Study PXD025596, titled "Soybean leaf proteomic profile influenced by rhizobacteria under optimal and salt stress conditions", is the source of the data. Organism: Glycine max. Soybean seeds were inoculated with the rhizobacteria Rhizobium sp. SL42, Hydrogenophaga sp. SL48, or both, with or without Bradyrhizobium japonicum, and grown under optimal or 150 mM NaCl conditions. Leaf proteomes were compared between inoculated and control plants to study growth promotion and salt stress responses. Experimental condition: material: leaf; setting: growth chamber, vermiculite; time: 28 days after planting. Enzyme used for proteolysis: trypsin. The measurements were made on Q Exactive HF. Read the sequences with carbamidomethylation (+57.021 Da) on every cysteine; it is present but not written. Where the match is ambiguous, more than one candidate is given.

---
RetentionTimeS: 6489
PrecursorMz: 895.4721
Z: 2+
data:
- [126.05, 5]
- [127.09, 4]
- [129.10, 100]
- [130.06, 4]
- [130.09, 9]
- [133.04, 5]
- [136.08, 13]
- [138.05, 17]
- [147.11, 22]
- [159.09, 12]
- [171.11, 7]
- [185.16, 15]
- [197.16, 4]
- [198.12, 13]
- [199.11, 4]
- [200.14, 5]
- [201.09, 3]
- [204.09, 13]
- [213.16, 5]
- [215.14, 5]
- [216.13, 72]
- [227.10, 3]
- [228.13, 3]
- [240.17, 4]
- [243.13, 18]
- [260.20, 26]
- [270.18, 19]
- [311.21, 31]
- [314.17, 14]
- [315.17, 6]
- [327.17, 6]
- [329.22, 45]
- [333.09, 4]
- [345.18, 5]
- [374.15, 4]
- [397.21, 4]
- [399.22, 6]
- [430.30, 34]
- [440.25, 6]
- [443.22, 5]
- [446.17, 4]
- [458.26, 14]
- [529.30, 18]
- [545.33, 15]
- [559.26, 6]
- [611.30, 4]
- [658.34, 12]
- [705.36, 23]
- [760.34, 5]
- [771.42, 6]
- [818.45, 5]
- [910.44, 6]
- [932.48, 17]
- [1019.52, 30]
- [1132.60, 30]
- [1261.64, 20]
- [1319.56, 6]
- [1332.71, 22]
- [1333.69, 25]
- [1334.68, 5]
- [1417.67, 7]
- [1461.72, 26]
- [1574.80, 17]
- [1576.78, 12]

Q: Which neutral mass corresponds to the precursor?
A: By the relation M = (m/z − 1.00728) × 2, M is 1788.930 Da.

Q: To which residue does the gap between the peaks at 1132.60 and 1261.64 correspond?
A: The gap comes to 129.04. The residue that fits is glutamate (E), residue mass 129.04.

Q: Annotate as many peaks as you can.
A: 147.11 y1; 260.20 y2; 430.30 y4; 545.33 y5; 705.36 y6; 818.45 y7; 932.48 y8; 1019.52 y9; 1132.60 y10; 1261.64 y11; 1461.72 y13; 1574.80 y14; 216.13 b2; 329.22 b3; 458.26 b4; 529.30 b5; 658.34 b6; 771.42 b7; 1417.67 b13; 129.10 y1-H2O; 130.09 y1-NH3; 198.12 b2-H2O; 199.11 b2-NH3; 311.21 b3-H2O; 440.25 b4-H2O; 171.11 internal-GI; 200.14 internal-NI-CO; 201.09 internal-EA; 215.14 internal-IE-CO; 228.13 internal-NI; 243.13 internal-IE; 314.17 internal-IEA; 315.17 internal-LSN; 333.09 internal-CDG; 399.22 internal-DGIL; 446.17 internal-ICDG; 133.04 immonium C(cam)

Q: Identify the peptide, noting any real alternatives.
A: SKIEAELSNICDGILK (confidence 0.99)

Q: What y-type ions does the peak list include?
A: y1, y2, y4, y5, y6, y7, y8, y9, y10, y11, y13 and y14.

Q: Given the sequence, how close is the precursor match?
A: Since the calculated m/z is 895.4719, the error works out to +0.3 ppm.

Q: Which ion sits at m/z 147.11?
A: The ion at m/z 147.11 is y1, corresponding to the last residue (K), charge 1+.

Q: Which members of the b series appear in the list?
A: b2, b3, b4, b5, b6, b7 and b13.